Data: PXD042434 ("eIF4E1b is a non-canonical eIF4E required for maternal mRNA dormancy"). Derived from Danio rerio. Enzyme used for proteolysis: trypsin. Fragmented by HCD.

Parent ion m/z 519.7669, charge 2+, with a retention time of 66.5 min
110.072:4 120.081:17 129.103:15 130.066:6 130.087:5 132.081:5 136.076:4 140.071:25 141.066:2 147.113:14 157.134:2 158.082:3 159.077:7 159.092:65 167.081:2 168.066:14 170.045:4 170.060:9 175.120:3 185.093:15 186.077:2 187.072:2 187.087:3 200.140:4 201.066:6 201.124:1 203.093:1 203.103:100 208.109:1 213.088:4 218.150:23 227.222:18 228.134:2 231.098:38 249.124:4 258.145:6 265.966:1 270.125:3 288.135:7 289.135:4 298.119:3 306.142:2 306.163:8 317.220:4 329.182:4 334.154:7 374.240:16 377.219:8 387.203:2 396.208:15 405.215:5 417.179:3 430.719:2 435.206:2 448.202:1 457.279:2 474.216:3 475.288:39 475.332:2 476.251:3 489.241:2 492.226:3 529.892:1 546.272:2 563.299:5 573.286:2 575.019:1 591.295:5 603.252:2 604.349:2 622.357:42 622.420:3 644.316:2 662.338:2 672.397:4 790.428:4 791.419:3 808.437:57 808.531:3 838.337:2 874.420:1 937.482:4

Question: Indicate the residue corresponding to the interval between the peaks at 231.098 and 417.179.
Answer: The match is tryptophan (W): gap 186.081, residue mass 186.079.

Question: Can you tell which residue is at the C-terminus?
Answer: Lysine [K].

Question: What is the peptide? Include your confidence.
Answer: TEWFTGVAK (0.99)

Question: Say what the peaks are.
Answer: F immonium = 120.081; y1-18 = 129.103; y1-17 = 130.087; TG-18 internal = 141.066; y1 = 147.113; TG internal = 159.077; W immonium = 159.092; y2-18 = 200.140; y2-17 = 201.124; a2 = 203.103; b2-18 = 213.088; y2 = 218.150; GVA internal = 228.134; b2 = 231.098; FT internal = 249.124; TGV internal = 258.145; WF-28 internal = 306.163; y3 = 317.220; TGVA internal = 329.182; WF internal = 334.154; y4 = 374.240; y7-17^2+ = 396.208; FTGV internal = 405.215; b3 = 417.179; WFT internal = 435.206; y5-18 = 457.279; y5 = 475.288; WFTG internal = 492.226; y6-18 = 604.349; y6 = 622.357; y7-18 = 790.428; y7 = 808.437; y8 = 937.482

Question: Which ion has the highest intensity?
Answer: Assignment for m/z 203.103: a2, i.e. the first 2 residues (TE), charge 1+, minus CO.

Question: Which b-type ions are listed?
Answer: b2 and b3.

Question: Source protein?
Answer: Nucleolar protein 6 (nol6, F1Q4S6), residues 281 to 289.